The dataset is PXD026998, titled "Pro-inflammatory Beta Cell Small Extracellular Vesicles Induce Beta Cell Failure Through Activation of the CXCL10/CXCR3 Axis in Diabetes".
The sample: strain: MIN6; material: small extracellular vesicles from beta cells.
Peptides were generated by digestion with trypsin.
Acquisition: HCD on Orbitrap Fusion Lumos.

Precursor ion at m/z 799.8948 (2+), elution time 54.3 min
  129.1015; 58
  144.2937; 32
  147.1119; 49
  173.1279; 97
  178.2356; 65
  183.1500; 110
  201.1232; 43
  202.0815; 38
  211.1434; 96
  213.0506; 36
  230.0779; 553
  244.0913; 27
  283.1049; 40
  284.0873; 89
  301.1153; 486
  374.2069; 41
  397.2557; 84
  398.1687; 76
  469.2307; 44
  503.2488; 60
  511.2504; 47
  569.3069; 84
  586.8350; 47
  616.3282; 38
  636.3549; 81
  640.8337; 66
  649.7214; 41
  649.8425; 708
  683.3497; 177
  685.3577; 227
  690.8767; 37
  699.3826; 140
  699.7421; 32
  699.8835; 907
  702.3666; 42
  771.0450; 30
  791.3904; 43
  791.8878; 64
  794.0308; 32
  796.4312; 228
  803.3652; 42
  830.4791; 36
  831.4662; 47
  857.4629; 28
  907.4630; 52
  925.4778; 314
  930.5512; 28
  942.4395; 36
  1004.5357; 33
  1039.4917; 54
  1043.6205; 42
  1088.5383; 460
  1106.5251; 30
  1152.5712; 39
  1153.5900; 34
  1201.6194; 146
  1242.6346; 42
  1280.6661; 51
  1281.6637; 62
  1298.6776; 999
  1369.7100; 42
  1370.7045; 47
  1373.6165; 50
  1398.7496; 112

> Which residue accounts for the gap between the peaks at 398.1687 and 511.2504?
Delta = 113.0817; match: leucine or isoleucine (L/I) (residue mass 113.0841).

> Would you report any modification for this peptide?
No reportable modification.

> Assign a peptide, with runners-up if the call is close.
NDAPLYEINGDHLK (0.99)

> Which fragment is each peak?
  129.1015 y1-H2O
  147.1119 y1
  183.1500 PL-CO internal
  202.0815 a2
  211.1434 PL internal
  213.0506 b2-NH3
  230.0779 b2
  283.1049 b3-H2O
  284.0873 b3-NH3
  301.1153 b3
  374.2069 PLY internal
  397.2557 y3
  398.1687 b4
  503.2488 PLYE internal
  511.2504 b5
  569.3069 y5
  640.8337 y11-H2O++
  649.8425 y11++
  683.3497 y6
  685.3577 y12++
  791.3904 precursor-NH3++
  791.8878 precursor-NH3++ 13C
  796.4312 y7
  803.3652 b7
  907.4630 y8-H2O
  925.4778 y8
  1088.5383 y9
  1201.6194 y10
  1280.6661 y11-H2O
  1281.6637 y11-NH3
  1298.6776 y11
  1369.7100 y12
  1370.7045 y12 13C

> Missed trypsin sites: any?
It has none.